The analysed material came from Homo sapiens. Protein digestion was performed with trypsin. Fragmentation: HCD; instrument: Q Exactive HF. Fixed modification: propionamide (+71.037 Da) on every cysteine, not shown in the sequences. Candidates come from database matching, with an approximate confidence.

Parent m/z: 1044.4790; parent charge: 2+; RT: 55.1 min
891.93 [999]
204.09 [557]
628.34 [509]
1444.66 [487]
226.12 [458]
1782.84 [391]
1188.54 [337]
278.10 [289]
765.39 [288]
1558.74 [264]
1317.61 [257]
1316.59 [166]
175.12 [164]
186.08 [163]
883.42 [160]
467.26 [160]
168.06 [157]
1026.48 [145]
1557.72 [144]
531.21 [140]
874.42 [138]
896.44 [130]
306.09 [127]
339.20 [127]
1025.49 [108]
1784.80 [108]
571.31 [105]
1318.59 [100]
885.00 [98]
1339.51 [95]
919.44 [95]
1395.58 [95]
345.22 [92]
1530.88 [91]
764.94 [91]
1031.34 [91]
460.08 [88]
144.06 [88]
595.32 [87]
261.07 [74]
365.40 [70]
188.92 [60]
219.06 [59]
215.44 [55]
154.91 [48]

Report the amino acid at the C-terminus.
Arginine, written R.

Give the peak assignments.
{"y1": 175.12, "internal-PQ": 226.12, "a2": 278.10, "b2": 306.09, "internal-PQL": 339.20, "y3": 345.22, "internal-PQLQ": 467.26, "b4": 531.21, "y5": 571.31, "y6": 628.34, "y7": 765.39, "y15-NH3 2+": 883.42, "y15 2+": 891.93, "y8": 896.44, "y9": 1025.49, "y10": 1188.54, "y11": 1316.59, "y12": 1444.66, "y13": 1557.72, "y15": 1782.84}

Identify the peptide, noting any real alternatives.
MCPQLQQYEMHGPEGLR [0.99]